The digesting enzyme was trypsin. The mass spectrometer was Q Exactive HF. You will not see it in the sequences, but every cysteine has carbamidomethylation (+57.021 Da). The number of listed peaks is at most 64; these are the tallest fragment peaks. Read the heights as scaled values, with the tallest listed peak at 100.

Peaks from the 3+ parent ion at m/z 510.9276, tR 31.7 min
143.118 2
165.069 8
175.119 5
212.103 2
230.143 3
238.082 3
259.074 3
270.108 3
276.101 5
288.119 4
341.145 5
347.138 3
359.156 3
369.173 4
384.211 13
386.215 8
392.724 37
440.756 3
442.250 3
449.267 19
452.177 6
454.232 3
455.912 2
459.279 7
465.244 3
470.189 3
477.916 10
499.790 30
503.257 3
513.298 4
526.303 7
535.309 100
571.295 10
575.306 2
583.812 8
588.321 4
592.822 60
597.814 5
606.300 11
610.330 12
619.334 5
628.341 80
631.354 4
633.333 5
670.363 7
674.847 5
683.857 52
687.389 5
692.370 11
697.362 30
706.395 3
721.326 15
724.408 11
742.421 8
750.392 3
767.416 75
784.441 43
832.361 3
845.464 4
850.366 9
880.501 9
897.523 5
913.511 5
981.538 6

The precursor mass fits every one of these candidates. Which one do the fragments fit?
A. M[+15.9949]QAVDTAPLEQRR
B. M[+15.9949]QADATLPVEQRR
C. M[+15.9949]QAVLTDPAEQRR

Pick B, M[+15.9949]QADATLPVEQRR. How many b and y ions match? 9 for A, 16 for B and 9 for C.

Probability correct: 0.99
Ion assignments: 535.309 is y9++ | 628.341 is y11++ | 767.416 is y6-NH3 | 592.822 is y10++ | 683.857 is y12-NH3++ | 784.441 is y6 | 392.724 is y6++ | 499.790 is y8++ | 449.267 is y7++ | 384.211 is y6-NH3++ | 610.330 is internal PVEQR | 692.370 is y12++ | 571.295 is y4-NH3 | 880.501 is y7-NH3 | 583.812 is y10-H2O++ | 526.303 is y9-H2O++ | 670.363 is y5-NH3 | 459.279 is y3 | 981.538 is y8-NH3 | 175.119 is y1 | 619.334 is y11-H2O++ | 276.101 is b2 | 897.523 is y7 | 687.389 is y5 | 588.321 is y4 | 288.119 is internal DAT | 359.156 is internal ADAT | 442.250 is y3-NH3 | 270.108 is internal DAT-H2O | 230.143 is y3++ | 347.138 is b3 | 259.074 is b2-NH3 | 454.232 is internal PVEQ | 440.756 is y7-NH3++ | 212.103 is b2-CH4SO